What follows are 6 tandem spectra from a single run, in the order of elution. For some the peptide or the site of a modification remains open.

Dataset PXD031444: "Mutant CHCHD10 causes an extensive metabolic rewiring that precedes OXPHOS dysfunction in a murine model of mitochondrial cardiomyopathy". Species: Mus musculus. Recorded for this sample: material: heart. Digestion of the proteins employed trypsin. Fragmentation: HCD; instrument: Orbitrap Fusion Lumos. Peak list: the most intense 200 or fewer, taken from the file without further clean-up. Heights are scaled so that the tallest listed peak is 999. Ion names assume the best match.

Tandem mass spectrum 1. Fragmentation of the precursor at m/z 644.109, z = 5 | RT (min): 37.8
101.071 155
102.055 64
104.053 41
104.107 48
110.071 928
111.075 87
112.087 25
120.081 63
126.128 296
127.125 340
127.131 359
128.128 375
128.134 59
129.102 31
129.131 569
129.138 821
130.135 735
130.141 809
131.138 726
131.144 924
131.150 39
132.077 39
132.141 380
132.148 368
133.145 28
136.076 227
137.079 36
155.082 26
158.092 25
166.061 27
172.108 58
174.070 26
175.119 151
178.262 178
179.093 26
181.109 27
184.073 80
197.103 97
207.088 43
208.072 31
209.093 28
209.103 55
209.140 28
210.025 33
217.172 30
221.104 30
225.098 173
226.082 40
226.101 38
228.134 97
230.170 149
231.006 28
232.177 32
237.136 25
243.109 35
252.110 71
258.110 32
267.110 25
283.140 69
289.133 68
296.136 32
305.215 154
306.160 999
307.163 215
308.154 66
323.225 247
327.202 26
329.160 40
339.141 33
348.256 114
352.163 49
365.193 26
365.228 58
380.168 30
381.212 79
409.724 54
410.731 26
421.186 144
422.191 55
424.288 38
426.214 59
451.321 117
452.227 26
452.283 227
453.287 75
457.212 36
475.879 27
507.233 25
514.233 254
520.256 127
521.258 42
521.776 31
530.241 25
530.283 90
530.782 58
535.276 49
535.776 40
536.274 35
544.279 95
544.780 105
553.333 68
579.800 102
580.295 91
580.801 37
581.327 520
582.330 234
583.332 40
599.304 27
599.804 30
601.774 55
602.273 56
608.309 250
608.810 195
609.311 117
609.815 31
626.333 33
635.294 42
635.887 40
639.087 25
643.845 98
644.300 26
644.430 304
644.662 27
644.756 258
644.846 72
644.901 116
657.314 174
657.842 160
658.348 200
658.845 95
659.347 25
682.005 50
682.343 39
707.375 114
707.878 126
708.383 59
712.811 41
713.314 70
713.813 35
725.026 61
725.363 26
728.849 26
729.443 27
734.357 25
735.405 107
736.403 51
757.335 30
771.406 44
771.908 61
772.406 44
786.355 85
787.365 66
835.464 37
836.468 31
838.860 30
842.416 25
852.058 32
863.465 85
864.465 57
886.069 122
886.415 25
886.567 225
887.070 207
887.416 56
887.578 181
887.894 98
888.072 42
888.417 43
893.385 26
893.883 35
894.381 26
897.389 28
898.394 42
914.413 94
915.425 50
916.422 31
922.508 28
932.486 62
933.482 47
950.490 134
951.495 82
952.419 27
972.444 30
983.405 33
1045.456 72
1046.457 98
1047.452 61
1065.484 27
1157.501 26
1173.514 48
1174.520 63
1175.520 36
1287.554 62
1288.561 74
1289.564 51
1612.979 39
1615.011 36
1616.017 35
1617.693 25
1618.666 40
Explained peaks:
y1+	175.119
y2+	306.160
y3+	421.186
y4+	520.256
y5+	657.314
y5++	329.160
y6+	786.355
y7+	914.413
y8+	1045.456
y9+	1173.514
y10+	1287.554
y11++	712.811
b1+	452.283
b2+	581.327
b4+	735.405
b5+	863.465
b6+	950.490
b7++	544.279
b8++	579.800
b9++	608.309
b10++	657.842
b11++	707.375
b12++	771.406
y1-NH3+	158.092
y2-NH3+	289.133
y7-NH3+	897.389
b6-H2O+	932.486
b7-H2O++	535.276
b9-H2O++	599.304
a1+	424.288
a2+	553.333
a5+	835.464
int. PG	155.082
int. HA-CO	181.109
int. SH-CO	197.103
int. SH-H2O	207.088
int. HA	209.103
int. HV-CO	209.140
int. SH	225.098
int. VQ	228.134
int. HV	237.136
int. NQ	243.109
int. HN	252.110
int. QE	258.110
int. EH	267.110
int. PGQ	283.140
int. SHA	296.136
int. VVQ	327.202
int. SHN	339.141
int. HVD	352.163
int. HAGV	365.193
int. HNQ	380.168
int. PGQSH	507.233
imm(Q)	101.071
imm(E)	102.055
imm(M)	104.053
imm(H)	110.071
imm(R-NH3)	112.087
imm(F)	120.081
imm(Y)	136.076
intact tag	305.215
reporter ion	126.128
reporter ion	127.125
reporter ion	127.131
reporter ion	128.128
reporter ion	128.134
reporter ion	129.131
reporter ion	129.138
reporter ion	130.135
reporter ion	130.141
reporter ion	131.138
reporter ion	131.144
reporter ion	131.150
reporter ion	132.141
reporter ion	132.148
reporter ion	133.145
imm(H) isotope	111.075
imm(Y) isotope	137.079
int. SH isotope	226.101
y2+ isotope	307.163
y3+ isotope	422.191
b1+ isotope	453.287
y4+ isotope	521.258
b7-H2O++ isotope	535.776
b7-H2O++ 2nd isotope	536.274
b7++ isotope	544.780
b2+ isotope	582.330
b2+ 2nd isotope	583.332
b9-H2O++ isotope	599.804
b9++ isotope	608.810
b9++ 2nd isotope	609.311
b9++ 3rd isotope	609.815
b10++ isotope	658.348
b10++ 2nd isotope	658.845
b10++ 3rd isotope	659.347
b11++ isotope	707.878
b11++ 2nd isotope	708.383
y11++ isotope	713.314
y11++ 2nd isotope	713.813
b4+ isotope	736.403
b12++ isotope	771.908
b12++ 2nd isotope	772.406
y6+ isotope	787.365
a5+ isotope	836.468
b5+ isotope	864.465
y7-NH3+ isotope	898.394
b6-H2O+ isotope	933.482
b6+ isotope	951.495
y8+ isotope	1046.457
y8+ 2nd isotope	1047.452
y9+ isotope	1174.520
y9+ 2nd isotope	1175.520
y10+ isotope	1288.561
y10+ 2nd isotope	1289.564
Assignment: (+304.21)-FEPGQSHAGVVQYSHNQMQEHVDMR picked at isotope +1, 99%
Explained intensity: 75%

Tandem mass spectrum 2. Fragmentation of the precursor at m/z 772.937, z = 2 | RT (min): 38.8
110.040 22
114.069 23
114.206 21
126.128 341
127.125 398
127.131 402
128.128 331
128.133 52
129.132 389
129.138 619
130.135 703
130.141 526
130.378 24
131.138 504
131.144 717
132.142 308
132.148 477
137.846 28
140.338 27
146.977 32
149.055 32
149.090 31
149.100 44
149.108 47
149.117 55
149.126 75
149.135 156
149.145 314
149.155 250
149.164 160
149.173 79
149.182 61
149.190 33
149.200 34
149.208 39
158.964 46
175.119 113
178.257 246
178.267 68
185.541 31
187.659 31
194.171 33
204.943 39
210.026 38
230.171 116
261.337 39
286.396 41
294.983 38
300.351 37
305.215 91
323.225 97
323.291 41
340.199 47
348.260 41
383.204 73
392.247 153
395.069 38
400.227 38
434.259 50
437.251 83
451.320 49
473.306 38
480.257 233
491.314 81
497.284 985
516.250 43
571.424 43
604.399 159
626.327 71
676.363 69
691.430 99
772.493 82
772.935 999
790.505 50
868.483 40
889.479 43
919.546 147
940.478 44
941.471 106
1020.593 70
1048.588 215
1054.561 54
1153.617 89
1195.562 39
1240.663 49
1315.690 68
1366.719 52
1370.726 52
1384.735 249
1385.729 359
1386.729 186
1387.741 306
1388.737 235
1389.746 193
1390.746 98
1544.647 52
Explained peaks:
y1+	175.119
y3+	400.227
y4+	497.284
y5+	626.327
y8+	941.471
y9+	1054.561
y10+	1153.617
b1+	392.247
b2+	491.314
b3+	604.399
b4+	691.430
b5+	790.505
b6+	919.546
b7+	1048.588
y3-NH3+	383.204
y4-NH3+	480.257
b2-H2O+	473.306
a7+	1020.593
precursor++	772.935
intact tag	305.215
reporter ion	126.128
reporter ion	127.125
reporter ion	127.131
reporter ion	128.128
reporter ion	128.133
reporter ion	129.132
reporter ion	129.138
reporter ion	130.135
reporter ion	130.141
reporter ion	131.138
reporter ion	131.144
reporter ion	132.142
reporter ion	132.148
Assignment: (+304.21)-SVISVEEPPQR, 99%
Explained intensity: 65%

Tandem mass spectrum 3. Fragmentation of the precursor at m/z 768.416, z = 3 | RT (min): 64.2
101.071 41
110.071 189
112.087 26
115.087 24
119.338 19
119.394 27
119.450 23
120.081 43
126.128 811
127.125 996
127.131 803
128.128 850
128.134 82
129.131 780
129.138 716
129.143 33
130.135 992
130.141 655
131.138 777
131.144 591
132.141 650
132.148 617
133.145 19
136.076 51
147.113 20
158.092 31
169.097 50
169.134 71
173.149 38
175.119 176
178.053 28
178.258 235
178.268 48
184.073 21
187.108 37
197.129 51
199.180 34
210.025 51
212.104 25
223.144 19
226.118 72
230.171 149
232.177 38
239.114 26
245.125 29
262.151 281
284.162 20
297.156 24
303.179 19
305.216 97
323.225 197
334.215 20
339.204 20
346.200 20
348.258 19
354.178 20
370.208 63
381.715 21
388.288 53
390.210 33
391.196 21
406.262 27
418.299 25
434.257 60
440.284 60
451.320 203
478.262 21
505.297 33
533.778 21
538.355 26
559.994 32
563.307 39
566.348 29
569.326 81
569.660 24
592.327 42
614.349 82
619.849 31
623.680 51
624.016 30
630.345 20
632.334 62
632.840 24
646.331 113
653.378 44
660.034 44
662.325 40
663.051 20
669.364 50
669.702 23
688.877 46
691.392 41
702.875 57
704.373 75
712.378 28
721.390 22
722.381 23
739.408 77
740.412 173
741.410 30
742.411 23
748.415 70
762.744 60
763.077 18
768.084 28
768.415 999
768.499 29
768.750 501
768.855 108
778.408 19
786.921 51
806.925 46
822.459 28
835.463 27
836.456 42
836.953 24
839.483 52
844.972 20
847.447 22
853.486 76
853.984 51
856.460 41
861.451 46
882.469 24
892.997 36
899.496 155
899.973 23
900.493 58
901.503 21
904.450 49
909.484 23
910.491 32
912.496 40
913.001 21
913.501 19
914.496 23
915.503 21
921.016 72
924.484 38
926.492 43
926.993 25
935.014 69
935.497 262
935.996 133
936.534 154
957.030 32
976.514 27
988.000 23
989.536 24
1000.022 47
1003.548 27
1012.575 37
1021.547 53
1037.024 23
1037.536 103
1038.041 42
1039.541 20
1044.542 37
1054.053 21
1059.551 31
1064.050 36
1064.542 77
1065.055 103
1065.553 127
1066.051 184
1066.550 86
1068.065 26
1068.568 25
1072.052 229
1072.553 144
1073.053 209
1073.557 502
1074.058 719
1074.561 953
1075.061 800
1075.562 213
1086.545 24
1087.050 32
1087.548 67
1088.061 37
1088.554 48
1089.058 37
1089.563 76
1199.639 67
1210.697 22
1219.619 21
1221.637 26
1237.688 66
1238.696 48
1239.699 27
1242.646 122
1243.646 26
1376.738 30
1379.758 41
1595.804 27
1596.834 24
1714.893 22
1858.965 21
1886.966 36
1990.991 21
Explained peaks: none
Assignment: no confident match

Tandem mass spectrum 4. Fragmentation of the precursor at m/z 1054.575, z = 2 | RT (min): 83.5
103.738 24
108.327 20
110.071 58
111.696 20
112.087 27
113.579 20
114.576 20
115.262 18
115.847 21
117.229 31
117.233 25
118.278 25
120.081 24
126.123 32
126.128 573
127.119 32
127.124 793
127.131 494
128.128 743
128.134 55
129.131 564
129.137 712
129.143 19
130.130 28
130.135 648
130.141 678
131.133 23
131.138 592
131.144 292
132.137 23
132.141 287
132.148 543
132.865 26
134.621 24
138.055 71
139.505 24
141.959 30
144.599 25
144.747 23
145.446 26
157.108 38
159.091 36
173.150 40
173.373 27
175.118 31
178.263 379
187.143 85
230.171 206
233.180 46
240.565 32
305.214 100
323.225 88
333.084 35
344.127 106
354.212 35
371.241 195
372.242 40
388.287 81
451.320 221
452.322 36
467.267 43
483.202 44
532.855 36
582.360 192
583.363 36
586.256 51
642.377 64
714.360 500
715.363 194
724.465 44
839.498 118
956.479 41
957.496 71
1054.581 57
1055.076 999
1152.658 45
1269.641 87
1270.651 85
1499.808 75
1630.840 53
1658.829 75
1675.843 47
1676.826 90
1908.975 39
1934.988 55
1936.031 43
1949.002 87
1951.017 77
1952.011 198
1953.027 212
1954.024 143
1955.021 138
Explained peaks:
y1+	451.320
y2+	582.360
y5+	839.498
y8+	1152.658
b3+	371.241
b6+	714.360
b8+	956.479
b11+	1269.641
b3-NH3+	354.212
a2+	187.143
precursor++	1054.581
int. PMD	344.127
int. PMDIE	586.256
imm(R-NH3)	112.087
intact tag	305.214
reporter ion	126.123
reporter ion	126.128
reporter ion	127.119
reporter ion	127.124
reporter ion	127.131
reporter ion	128.128
reporter ion	128.134
reporter ion	129.131
reporter ion	129.137
reporter ion	129.143
reporter ion	130.130
reporter ion	130.135
reporter ion	130.141
reporter ion	131.133
reporter ion	131.138
reporter ion	131.144
reporter ion	132.137
reporter ion	132.141
reporter ion	132.148
b3+ isotope	372.242
y1+ isotope	452.322
y2+ isotope	583.363
b6+ isotope	715.363
b11+ isotope	1270.651
Assignment: TIRPMDIEAIEASVMK(+304.21), 90%
Explained intensity: 69%

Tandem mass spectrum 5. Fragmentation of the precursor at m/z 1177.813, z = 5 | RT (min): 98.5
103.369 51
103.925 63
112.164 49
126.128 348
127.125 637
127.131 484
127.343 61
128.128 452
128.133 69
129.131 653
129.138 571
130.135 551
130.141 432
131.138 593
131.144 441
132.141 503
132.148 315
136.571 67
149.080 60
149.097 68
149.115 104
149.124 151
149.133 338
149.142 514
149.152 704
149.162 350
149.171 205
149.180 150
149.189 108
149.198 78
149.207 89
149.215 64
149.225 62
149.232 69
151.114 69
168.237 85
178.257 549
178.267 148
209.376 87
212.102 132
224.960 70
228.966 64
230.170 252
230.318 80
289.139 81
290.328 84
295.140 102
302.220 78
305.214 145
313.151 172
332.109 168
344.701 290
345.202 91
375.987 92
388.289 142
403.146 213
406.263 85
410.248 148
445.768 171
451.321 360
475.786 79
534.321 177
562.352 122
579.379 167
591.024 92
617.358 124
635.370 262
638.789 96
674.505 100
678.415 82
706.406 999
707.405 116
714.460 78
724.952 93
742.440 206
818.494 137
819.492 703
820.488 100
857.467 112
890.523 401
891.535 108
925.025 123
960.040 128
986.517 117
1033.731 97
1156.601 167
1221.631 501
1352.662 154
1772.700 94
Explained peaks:
y1+	451.321
y2+	579.379
y3+	742.440
y4+	857.467
y5+	986.517
b1+	406.263
b2+	534.321
b3+	635.370
b4+	706.406
b5+	819.492
b6+	890.523
b9+	1221.631
b10+	1352.662
y2-NH3+	562.352
b3-H2O+	617.358
a4+	678.415
int. PNT-H2O	295.140
int. PNT	313.151
int. SED	332.109
int. ASED	403.146
intact tag	305.214
reporter ion	126.128
reporter ion	127.125
reporter ion	127.131
reporter ion	128.128
reporter ion	128.133
reporter ion	129.131
reporter ion	129.138
reporter ion	130.135
reporter ion	130.141
reporter ion	131.138
reporter ion	131.144
reporter ion	132.141
reporter ion	132.148
b4+ isotope	707.405
b5+ isotope	820.488
Assignment: (+304.21)-TQTAIASEDMPNTLTEAEK(+304.21)LLTQHENIK(+304.21)NEIDNYEEDYQK(+304.21) picked at isotope +1, 60%; (+304.21)-TQTAIASEDMPNTLTEAEK(+304.21)LLTQHENIK(+304.21)NEIDN(+0.98)YEEDYQK(+304.21), 5%; (+304.21)-TQTAIASEDMPN(+0.98)TLTEAEK(+304.21)LLTQHENIK(+304.21)NEIDNYEEDYQK(+304.21), 5%; (+304.21)-TQTAIASEDMPNTLTEAEK(+304.21)LLTQHEN(+0.98)IK(+304.21)NEIDNYEEDYQK(+304.21), 5%
The extra dalton could be deamidation or an isotope peak.

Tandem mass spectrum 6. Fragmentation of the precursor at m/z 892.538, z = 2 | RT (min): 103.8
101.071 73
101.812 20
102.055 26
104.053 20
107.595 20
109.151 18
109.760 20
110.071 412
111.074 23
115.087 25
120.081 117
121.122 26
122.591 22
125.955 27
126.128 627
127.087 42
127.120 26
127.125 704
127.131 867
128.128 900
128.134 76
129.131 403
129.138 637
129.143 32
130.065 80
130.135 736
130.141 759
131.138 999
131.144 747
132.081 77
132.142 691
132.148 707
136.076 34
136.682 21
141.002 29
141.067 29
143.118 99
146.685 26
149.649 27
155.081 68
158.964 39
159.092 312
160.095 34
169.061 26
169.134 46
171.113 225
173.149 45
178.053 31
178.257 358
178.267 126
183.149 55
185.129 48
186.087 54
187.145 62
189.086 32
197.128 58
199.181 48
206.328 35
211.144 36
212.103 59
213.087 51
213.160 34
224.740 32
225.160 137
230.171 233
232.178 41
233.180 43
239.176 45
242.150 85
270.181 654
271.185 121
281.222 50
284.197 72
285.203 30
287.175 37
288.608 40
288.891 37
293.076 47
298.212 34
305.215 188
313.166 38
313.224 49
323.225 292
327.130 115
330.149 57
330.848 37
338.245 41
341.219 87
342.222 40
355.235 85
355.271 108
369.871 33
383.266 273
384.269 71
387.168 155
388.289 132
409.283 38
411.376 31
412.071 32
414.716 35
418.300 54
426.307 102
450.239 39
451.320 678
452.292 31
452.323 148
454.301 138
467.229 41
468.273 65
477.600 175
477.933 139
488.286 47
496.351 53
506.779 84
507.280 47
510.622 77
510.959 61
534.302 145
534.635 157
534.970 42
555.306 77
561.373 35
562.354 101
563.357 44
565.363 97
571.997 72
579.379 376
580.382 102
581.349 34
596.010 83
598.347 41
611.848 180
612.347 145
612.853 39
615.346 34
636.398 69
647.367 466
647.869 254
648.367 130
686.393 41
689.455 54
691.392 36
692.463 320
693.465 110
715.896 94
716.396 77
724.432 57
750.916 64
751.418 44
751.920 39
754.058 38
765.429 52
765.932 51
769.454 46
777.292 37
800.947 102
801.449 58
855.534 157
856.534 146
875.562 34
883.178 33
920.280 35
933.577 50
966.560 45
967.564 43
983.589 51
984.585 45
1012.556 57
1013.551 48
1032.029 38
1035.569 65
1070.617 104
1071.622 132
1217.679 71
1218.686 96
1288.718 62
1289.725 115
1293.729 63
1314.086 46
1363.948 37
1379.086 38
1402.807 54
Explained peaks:
y1+	451.320
y2+	579.379
y3+	692.463
y4+	855.534
y5+	983.589
y6+	1070.617
y7+	1217.679
y8+	1288.718
b2+	171.113
b3+	270.181
b4+	383.266
b5+	496.351
y2-NH3+	562.354
y5-NH3+	966.560
a2+	143.118
a4+	355.271
int. LIA	298.212
imm(Q)	101.071
imm(F)	120.081
imm(Y)	136.076
intact tag	305.215
reporter ion	126.128
reporter ion	127.120
reporter ion	127.125
reporter ion	127.131
reporter ion	128.128
reporter ion	128.134
reporter ion	129.131
reporter ion	129.138
reporter ion	129.143
reporter ion	130.135
reporter ion	130.141
reporter ion	131.138
reporter ion	131.144
reporter ion	132.142
reporter ion	132.148
b3+ isotope	271.185
b4+ isotope	384.269
y1+ isotope	452.323
y2-NH3+ isotope	563.357
y2+ isotope	580.382
y3+ isotope	693.465
y4+ isotope	856.534
y5-NH3+ isotope	967.564
y5+ isotope	984.585
y6+ isotope	1071.622
y7+ isotope	1218.686
Assignment: GLVLIAFSQYLQK(+304.21), 99%
Explained intensity: 59%